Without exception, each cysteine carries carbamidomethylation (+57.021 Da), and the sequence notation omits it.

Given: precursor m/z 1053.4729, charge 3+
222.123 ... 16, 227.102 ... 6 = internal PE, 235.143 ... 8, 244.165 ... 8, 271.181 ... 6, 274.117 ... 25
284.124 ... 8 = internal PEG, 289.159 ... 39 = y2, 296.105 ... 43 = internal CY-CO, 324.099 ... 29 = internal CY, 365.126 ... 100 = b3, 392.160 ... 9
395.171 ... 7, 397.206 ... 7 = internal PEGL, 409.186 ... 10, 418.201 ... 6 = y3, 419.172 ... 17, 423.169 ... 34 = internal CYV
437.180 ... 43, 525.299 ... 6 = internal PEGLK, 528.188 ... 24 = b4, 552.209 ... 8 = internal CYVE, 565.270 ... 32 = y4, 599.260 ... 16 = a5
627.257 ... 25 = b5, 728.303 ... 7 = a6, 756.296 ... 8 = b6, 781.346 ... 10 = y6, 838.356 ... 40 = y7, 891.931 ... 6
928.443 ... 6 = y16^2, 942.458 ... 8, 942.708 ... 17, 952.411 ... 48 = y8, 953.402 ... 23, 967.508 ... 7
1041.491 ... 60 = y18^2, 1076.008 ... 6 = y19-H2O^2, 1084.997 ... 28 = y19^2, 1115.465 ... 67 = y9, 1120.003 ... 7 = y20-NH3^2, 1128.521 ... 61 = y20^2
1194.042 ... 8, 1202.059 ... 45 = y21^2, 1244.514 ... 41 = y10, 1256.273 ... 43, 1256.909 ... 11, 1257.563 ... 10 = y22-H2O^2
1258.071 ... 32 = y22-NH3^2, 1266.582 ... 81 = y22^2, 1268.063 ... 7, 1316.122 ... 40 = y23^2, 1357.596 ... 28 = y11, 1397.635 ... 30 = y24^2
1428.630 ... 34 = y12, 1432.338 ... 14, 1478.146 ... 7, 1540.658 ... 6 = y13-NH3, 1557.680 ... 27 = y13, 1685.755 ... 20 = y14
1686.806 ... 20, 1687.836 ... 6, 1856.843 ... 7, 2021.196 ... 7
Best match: GFCYVEFSSPEGLKEALEYNGSEFENR
Est. probability: 99%
Mods: only the fixed ones
Chemical formula: C140H200N34O48S
Cleavages seen: 20 of 26
Protein: Eukaryotic translation initiation factor 4H (TRIADDRAFT_51503, B3RJK9)
Stretches of unproven order: G1-C3, P10-E11, G12-L13, S22-E23, N26-R27

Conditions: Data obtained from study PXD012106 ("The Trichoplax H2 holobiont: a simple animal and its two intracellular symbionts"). Species sampled: Trichoplax sp. H2. The sample: material: whole animals. Digestion was done with trypsin. Fragmentation by HCD; spectra measured on Q Exactive.